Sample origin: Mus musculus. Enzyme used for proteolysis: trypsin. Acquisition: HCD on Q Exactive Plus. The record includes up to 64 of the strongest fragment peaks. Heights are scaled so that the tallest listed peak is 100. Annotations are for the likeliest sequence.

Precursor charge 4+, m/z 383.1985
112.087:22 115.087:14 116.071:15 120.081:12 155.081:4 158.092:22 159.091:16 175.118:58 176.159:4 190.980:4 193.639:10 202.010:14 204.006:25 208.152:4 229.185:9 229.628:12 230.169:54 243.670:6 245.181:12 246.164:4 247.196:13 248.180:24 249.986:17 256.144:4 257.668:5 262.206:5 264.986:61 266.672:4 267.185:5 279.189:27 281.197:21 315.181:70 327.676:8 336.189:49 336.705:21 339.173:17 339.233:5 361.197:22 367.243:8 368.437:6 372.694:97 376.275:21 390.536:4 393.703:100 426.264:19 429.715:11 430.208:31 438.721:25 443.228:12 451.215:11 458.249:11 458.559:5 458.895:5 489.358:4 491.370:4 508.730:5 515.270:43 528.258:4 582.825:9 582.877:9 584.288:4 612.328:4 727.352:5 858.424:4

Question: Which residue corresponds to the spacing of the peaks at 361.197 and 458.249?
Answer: gap=97.052; residue=proline (P); residue mass=97.053

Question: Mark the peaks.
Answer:
y1 175.12
y2 361.20
y3 458.25
y3²⁺ 229.63
y4 515.27
y5²⁺ 336.19
y6²⁺ 393.70
y7²⁺ 451.22
y8²⁺ 508.73
b1²⁺ 193.64
b3²⁺ 257.67
b4²⁺ 315.18
b5²⁺ 372.69
b6²⁺ 430.21
b7³⁺ 339.17
b9³⁺ 390.54
y1-NH3 158.09
y5-NH3²⁺ 327.68
b2-NH3 426.26
b4-NH3 612.33
b5-NH3 727.35
b8-NH3²⁺ 528.26
int GP 155.08
R-NH3 immonium 112.09
W immonium 159.09
cleaved tag 230.17

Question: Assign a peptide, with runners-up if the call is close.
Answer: (+229.16)-RGADDDRGPWR
Certainty: 99%

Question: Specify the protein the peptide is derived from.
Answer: Eukaryotic translation initiation factor 3 subunit A (Eif3a, P23116), residues 1101 to 1111.

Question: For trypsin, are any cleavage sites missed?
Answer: 2 missed, following R1 and R7.

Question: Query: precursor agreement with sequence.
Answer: Error in ppm: -3.2 (calculated m/z 383.1997).